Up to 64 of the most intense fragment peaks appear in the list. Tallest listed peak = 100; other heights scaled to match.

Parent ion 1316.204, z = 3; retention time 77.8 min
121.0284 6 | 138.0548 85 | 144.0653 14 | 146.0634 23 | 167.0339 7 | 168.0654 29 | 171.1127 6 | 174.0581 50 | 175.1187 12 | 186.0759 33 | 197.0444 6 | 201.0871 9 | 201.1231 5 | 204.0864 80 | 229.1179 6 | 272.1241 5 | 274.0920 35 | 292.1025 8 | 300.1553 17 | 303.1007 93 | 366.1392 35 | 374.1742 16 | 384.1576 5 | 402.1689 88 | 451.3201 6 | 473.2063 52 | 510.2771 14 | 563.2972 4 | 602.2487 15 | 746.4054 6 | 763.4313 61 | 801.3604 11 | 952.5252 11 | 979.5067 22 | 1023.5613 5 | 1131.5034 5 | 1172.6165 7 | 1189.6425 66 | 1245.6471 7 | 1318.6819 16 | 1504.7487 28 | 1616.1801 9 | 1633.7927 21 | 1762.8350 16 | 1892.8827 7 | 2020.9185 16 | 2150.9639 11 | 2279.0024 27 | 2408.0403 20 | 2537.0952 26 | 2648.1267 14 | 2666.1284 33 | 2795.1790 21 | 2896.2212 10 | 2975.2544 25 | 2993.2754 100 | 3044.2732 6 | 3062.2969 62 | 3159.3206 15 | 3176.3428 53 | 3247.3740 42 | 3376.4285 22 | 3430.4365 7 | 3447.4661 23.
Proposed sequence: [Acetyl]-MEVAEANS[Phospho]PTEEEEEEEEEEGEEPISEPRPHTR
Probability: 98%
Other possibilities: none in contention
PTMs: acetylation on the N-terminus and phosphorylation on S8
Molecular formula: C157H241N42O73PS
Calculated monoisotopic mass: 3945.5895 Da
Protein: BRISC and BRCA1-A complex member 1 (Babam1, Q5XIJ6)
Residues: 1-33
Species: Rattus norvegicus
Neutral mass: 3945.590 Da
Peak identities:
146.06,a1
171.11,internal-VA
174.06,b1
175.12,y1
201.09,internal-AE
201.12,internal-IS
229.12,internal-EV
272.12,internal-AEA
300.16,internal-EVA
303.10,b2
374.17,a3
384.16,b3-H2O
402.17,b3
473.21,b4
510.28,y4
602.25,b5
746.41,y6-NH3
763.43,y6
979.51,y8
1172.62,y10-NH3
1189.64,y10
1318.68,y11
1504.75,y13
1633.79,y14
1762.84,y15
2020.92,y17
2279.00,y19
2408.04,y20
2537.10,y21
2648.13,y22-H2O
2666.13,y22
2795.18,y23
2896.22,y24
2975.25,y25-H2O
2993.28,y25
3062.30,y26-H3PO4
3176.34,y27-H3PO4
3247.37,y28-H3PO4
3376.43,y29-H3PO4
3447.47,y30-H3PO4

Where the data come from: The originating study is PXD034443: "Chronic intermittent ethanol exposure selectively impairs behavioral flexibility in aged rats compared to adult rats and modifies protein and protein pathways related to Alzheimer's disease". Sample origin: Rattus norvegicus. Experimental condition: material: hippocampus; time: young adult (8 weeks old at start); extract: phosphopeptide enrichment; tmt mix: ethanol gavage and water gavage rats; fraction: 3. Digest: trypsin. Spectrometer: Q Exactive HF.